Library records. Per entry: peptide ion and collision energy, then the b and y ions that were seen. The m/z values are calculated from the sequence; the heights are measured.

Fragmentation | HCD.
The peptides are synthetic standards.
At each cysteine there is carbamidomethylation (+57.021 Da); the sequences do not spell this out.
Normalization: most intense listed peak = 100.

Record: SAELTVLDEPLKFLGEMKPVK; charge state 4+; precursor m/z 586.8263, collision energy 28
pico 1048.5859 intens. 4 [y9]
pico 972.5474 intens. 26 [y17 2+]
pico 922.0235 intens. 31 [y16 2+]
pico 901.5176 intens. 4 [y8]
pico 872.4893 intens. 100 [y15 2+]
pico 815.9473 intens. 57 [y14 2+]
pico 807.4429 intens. 2 [b15 2+]
pico 788.4335 intens. 20 [y7]
pico 758.4338 intens. 22 [y13 2+]
pico 753.0886 intens. 5 [y20 3+]
pico 729.4095 intens. 30 [y19 3+]
pico 693.9125 intens. 33 [y12 2+]
pico 686.3953 intens. 33 [y18 3+]
pico 648.7007 intens. 64 [y17 3+]
pico 615.0181 intens. 34 [y16 3+]
pico 602.3694 intens. 3 [y5]
pico 601.3192 intens. 4 [b6]
pico 581.9953 intens. 50 [y15 3+]
pico 544.3006 intens. 11 [y14 3+]
pico 505.9583 intens. 4 [y13 3+]
pico 502.2508 intens. 6 [b5]
pico 462.9441 intens. 7 [y12 3+]
pico 401.2031 intens. 14 [b4]
pico 394.7204 intens. 3 [y7 2+]
pico 343.2340 intens. 8 [y3]
pico 301.6884 intens. 3 [y5 2+]
pico 288.1190 intens. 60 [b3]
pico 159.0764 intens. 69 [b2]
pico 147.1128 intens. 5 [y1]

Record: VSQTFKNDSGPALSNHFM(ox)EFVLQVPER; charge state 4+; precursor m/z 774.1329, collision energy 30
pico 1177.0496 intens. 34 [b21 2+]
pico 1127.5153 intens. 35 [b20 2+]
pico 1064.5007 intens. 10 [b10]
pico 1053.9811 intens. 44 [b19 2+]
pico 1044.0226 intens. 13 [y18 2+]
pico 1015.5118 intens. 35 [y17 2+]
pico 1007.4792 intens. 10 [b9]
pico 989.4598 intens. 9 [b18 2+]
pico 966.9855 intens. 11 [y16 2+]
pico 931.4669 intens. 27 [y15 2+]
pico 920.4472 intens. 10 [b8]
pico 874.9249 intens. 30 [y14 2+]
pico 844.4164 intens. 13 [y22 3+]
pico 840.4938 intens. 37 [y7]
pico 741.4254 intens. 97 [y6]
pico 702.9898 intens. 8 [b19 3+]
pico 677.3436 intens. 34 [y17 3+]
pico 628.3413 intens. 100 [y5]
pico 500.2827 intens. 66 [y4]
pico 401.2143 intens. 95 [y3]
pico 187.1077 intens. 8 [b2]
pico 175.1190 intens. 29 [y1]

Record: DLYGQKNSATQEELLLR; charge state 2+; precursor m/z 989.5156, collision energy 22
pico 1401.7697 intens. 7 [y12]
pico 1273.6747 intens. 47 [y11]
pico 1159.6317 intens. 32 [y10]
pico 1078.5164 intens. 8 [b10]
pico 1072.5997 intens. 22 [y9]
pico 1001.5626 intens. 35 [y8]
pico 977.4687 intens. 18 [b9]
pico 932.0021 intens. 100 [y16 2+]
pico 906.4316 intens. 13 [b8]
pico 900.5149 intens. 18 [y7]
pico 875.4601 intens. 85 [y15 2+]
pico 819.3995 intens. 24 [b7]
pico 793.9285 intens. 65 [y14 2+]
pico 772.4564 intens. 12 [y6]
pico 765.4177 intens. 14 [y13 2+]
pico 705.3566 intens. 13 [b6]
pico 701.3884 intens. 21 [y12 2+]
pico 643.4138 intens. 17 [y5]
pico 577.2617 intens. 30 [b5]
pico 514.3712 intens. 20 [y4]
pico 449.2031 intens. 10 [b4]
pico 401.2871 intens. 15 [y3]
pico 392.1816 intens. 16 [b3]
pico 288.2030 intens. 17 [y2]
pico 229.1183 intens. 6 [b2]
pico 175.1190 intens. 34 [y1]